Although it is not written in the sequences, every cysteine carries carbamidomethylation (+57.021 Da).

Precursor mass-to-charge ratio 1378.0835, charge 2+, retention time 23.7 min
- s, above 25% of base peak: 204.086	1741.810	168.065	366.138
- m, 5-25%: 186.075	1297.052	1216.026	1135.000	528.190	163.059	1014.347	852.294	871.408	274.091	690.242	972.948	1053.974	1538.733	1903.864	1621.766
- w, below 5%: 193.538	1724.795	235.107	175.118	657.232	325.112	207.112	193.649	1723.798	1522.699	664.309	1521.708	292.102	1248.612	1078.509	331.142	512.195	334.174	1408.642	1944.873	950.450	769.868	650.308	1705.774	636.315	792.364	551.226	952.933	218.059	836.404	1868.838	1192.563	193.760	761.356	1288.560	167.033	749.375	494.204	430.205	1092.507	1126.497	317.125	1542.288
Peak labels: 168.065 (HexNAc-2H2O), 175.118 (y1), 186.075 (HexNAc-H2O), 204.086 (HexNAc), 207.112 (a2), 218.059 (int CG), 235.107 (b2), 317.125 (int VCG), 331.142 (int CGI), 334.174 (b3), 366.138 (HexHexNAc), 430.205 (y4-NH3), 494.204 (b4), 528.190 (Hex2HexNAc), 551.226 (b5), 636.315 (a6), 664.309 (b6), 769.868 (Y0^2+), 792.364 (b7), 871.408 (Y1^2+), 972.948 (Y2^2+), 1053.974 (Y3^2+), 1092.507 (b10), 1135.000 (Y4^2+), 1216.026 (Y5^2+), 1538.733 (Y0), 1741.810 (Y1), 1944.873 (Y2)
Best match: AYVCGIQNSVSANR plus an N-glycan near 1216 Da; its composition is open, probability 0.90
Observed mass: 2754.152 Da

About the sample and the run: Proteins were digested with trypsin. The method of fragmentation was HCD.